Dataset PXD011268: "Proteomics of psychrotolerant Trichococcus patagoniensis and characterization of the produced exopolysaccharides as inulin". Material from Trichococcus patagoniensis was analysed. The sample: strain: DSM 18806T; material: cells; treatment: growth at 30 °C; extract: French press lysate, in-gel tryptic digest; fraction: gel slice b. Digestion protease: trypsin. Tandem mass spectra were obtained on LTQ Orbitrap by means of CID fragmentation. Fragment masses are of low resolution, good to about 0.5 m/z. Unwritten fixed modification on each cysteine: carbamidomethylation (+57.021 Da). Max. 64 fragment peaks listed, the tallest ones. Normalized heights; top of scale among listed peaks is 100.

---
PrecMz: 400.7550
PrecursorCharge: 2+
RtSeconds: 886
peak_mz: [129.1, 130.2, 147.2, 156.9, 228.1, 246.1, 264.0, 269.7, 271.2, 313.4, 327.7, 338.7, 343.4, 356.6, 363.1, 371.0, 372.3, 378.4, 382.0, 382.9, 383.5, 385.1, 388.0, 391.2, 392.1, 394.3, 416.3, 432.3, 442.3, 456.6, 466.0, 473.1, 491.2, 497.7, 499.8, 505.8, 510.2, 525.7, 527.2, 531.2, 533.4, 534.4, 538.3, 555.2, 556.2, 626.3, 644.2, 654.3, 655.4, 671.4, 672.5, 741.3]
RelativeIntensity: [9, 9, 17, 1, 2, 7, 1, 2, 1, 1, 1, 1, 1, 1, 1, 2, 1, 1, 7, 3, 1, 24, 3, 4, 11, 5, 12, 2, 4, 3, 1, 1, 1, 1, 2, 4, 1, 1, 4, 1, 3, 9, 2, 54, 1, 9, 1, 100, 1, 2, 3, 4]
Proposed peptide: RIDGIVK
Est. probability: 0.99
Modifications: none
Formula: C35H65N11O10
Calculated mass: 799.4916 Da
Bonds covered: 4 of 6
Order taken from the database: R1-D3
Peak identities: b6 (654.3) | b5 (555.2) | b3 (385.1) | y1 (147.2) | y4 (416.3) | y6-H2O or a6 (626.3) | y1-NH3 (130.2) | a1 or y1-H2O (129.1) | y2 (246.1) | a5 (527.2) | b4 (442.3) | b5 13C (556.2) | b6 13C (655.4)